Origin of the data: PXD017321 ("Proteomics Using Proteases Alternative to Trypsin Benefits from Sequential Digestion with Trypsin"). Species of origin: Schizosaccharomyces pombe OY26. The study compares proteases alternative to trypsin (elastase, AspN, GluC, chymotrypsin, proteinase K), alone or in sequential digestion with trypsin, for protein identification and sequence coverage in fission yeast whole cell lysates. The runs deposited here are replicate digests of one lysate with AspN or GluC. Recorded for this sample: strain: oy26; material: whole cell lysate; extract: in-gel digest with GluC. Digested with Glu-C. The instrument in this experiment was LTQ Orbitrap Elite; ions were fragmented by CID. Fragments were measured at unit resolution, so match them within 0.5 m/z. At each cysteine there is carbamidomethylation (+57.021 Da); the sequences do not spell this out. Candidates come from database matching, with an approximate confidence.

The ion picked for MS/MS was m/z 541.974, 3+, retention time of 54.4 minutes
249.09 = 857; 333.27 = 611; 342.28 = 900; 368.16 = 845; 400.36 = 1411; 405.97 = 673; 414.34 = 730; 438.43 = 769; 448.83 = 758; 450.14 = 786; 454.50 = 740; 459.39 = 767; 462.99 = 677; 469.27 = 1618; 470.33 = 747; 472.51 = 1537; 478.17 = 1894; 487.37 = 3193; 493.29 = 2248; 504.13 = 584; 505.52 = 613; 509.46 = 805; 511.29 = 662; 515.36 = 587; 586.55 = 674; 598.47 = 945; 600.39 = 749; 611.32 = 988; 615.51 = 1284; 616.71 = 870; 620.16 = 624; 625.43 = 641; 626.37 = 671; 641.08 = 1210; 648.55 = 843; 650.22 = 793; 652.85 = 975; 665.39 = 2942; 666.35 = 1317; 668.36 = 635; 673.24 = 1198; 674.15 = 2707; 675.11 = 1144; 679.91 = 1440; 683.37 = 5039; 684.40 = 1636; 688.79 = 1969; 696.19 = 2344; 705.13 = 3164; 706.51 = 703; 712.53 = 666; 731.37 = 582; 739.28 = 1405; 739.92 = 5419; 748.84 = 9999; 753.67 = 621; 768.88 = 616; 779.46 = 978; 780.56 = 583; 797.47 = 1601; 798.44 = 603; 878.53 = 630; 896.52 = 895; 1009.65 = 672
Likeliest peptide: KSSALKIVNPVTHTE
Estimated confidence: confident, 99%
Could also be: none close
Backbone bonds with an ion: 9 of 14
From protein: Eukaryotic translation initiation factor 4 gamma (tif471, Q10475)
Location: 473-487
Measured neutral mass: 1622.900 Da
Cleavage: one end was not made by the enzyme
Order not shown by the fragments: S3-K6, P10-T12
Ions assigned:
| m/z | ion |
|---|---|
| 249.09 | y2 |
| 683.37 | y6 |
| 342.28 | y6²⁺ |
| 797.47 | y7 |
| 896.52 | y8 |
| 448.83 | y8²⁺ |
| 1009.65 | y9 |
| 505.52 | y9²⁺ |
| 705.13 | y13²⁺ |
| 748.84 | y14²⁺ |
| 615.51 | b6 |
| 414.34 | b8²⁺ |
| 620.16 | b12²⁺ |
| 688.79 | b13²⁺ |
| 739.28 | b14²⁺ |
| 368.16 | y3-H2O |
| 665.39 | y6-H2O |
| 779.46 | y7-H2O |
| 878.53 | y8-H2O |
| 598.47 | b6-NH3 |
| 469.27 | y4-H2O or b5-H2O |
| 487.37 | b5 or y4 |
| 666.35 | y6-H2O iso1 |
| 684.40 | y6 iso1 |
| 780.56 | y7-H2O iso1 |
| 798.44 | y7 iso1 |